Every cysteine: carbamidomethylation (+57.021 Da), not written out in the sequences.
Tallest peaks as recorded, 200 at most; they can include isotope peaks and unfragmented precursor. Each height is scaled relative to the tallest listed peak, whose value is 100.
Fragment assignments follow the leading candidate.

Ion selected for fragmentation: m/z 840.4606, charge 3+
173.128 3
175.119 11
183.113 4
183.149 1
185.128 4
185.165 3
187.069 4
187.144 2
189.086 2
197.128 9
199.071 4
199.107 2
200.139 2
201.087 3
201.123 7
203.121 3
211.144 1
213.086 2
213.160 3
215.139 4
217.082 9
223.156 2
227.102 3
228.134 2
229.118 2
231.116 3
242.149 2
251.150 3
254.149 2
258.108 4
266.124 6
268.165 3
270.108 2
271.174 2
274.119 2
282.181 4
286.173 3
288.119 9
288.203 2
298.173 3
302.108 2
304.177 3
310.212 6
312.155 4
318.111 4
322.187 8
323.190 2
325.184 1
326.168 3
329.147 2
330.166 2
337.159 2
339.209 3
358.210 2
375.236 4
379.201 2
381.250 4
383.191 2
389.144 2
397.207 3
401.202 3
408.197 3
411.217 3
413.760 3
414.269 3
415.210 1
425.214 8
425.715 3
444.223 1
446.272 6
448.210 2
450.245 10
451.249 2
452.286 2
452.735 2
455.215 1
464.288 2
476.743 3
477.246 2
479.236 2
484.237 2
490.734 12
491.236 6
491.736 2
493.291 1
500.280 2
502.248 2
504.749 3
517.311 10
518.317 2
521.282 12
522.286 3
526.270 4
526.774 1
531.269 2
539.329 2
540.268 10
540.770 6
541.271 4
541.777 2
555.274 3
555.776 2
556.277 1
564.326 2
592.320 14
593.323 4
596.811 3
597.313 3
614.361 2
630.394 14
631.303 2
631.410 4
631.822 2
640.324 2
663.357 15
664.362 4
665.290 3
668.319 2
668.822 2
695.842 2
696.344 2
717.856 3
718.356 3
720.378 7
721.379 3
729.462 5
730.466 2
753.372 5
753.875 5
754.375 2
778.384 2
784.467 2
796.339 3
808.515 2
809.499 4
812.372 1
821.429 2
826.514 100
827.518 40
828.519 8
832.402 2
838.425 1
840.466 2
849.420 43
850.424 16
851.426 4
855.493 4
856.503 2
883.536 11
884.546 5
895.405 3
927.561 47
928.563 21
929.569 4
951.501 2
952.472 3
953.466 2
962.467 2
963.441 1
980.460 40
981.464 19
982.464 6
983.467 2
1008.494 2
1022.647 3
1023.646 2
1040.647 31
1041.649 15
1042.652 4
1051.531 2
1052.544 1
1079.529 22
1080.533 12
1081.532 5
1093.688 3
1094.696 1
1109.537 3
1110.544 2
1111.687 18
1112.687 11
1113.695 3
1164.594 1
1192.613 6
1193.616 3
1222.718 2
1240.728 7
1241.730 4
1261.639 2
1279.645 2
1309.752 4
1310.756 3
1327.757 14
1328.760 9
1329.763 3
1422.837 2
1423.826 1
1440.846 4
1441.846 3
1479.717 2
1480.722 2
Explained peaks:
175.12  y1 +R
288.20  y2 +L
375.24  y3 +S
446.27  y4 +A
517.31  y5 +A
630.39  y6 +L
729.46  y7 +V
826.51  y8 +P
413.76  y8 2+
927.56  y9 +T
464.29  y9 2+
1040.65  y10 +L
1111.69  y11 +A
1240.73  y12 +E
1327.76  y13 +S
1440.85  y14 +L
185.13  b2 +AL
322.19  b3 +H
450.25  b4 +Q
521.28  b5 +A
592.32  b6 +A
663.36  b7 +A
720.38  b8 +G
849.42  b9 +E
425.21  b9 2+
980.46  b10 +M
490.73  b10 2+
1079.53  b11 +V
540.27  b11 2+
1192.61  b12 +L
596.81  b12 2+
1279.65  b13 +S
640.32  b13 2+
1479.72  b15 +EA
271.17  y2-NH3
358.21  y3-NH3
500.28  y5-NH3
1222.72  y12-H2O
1309.75  y13-H2O
1422.84  y14-H2O
304.18  b3-H2O
832.40  b9-NH3
963.44  b10-NH3
531.27  b11-H2O 2+
1261.64  b13-H2O
695.84  b14-H2O 2+
838.43  b17-H2O 2+
493.29  a5
564.33  a6
821.43  a9
952.47  a10
1051.53  a11
173.13  internal LS-CO
183.11  internal LS-H2O
185.17  internal VL-CO
187.14  internal LT-CO
189.09  internal SE-CO
197.13  internal PV
199.07  internal SE-H2O
199.11  internal TP
201.09  internal EA
201.12  internal LS
203.12  internal MV-CO
213.16  internal VL
215.14  internal LT
217.08  internal SE
223.16  internal LH-CO
231.12  internal MV
251.15  internal LH
258.11  internal AGE
266.12  internal HQ
268.17  internal ALT-H2O
270.11  internal SEA-H2O
286.17  internal ALT
288.12  internal SEA
298.17  internal TPV
310.21  internal PVL
312.16  internal LSE-H2O
318.11  internal GEM
329.15  internal AAGE
330.17  internal LSE
337.16  internal HQA
381.25  internal PVLA
401.20  internal LSEA
408.20  internal HQAA
452.29  internal PVLAA
323.19  b3 M+1
425.72  b9 2+ M+1
451.25  b4 M+1
491.24  b10 2+ M+1
491.74  b10 2+ M+2
518.32  y5 M+1
522.29  b5 M+1
540.77  b11 2+ M+1
541.27  b11 2+ M+2
541.78  b11 2+ M+3
593.32  b6 M+1
597.31  b12 2+ M+1
664.36  b7 M+1
696.34  b14-H2O 2+ M+1
721.38  b8 M+1
730.47  y7 M+1
827.52  y8 M+1
828.52  y8 M+2
850.42  b9 M+1
851.43  b9 M+2
928.56  y9 M+1
929.57  y9 M+2
981.46  b10 M+1
982.46  b10 M+2
983.47  b10 M+3
1041.65  y10 M+1
1042.65  y10 M+2
1052.54  a11 M+1
1080.53  b11 M+1
1081.53  b11 M+2
1112.69  y11 M+1
1113.70  y11 M+2
1193.62  b12 M+1
1241.73  y12 M+1
1310.76  y13-H2O M+1
1328.76  y13 M+1
1329.76  y13 M+2
1441.85  y14 M+1
1480.72  b15 M+1
Best hit: ALHQAAAGEMVLSEALTPVLAASLR [99%]
Mods: none
Formula: C110H187N31O34S
Calculated mass: 2518.3577 Da
Intensity explained: 83%
Cleavages seen: 23 of 24
From protein: Nitrate/nitrite response regulator protein NarL (narL, P0AF30)
Protein's organism: Escherichia coli
Observed mass: 2518.360 Da

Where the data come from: The sample derives from Escherichia coli. Enzymatic digestion was performed using trypsin. Data were collected with HCD fragmentation on Q Exactive.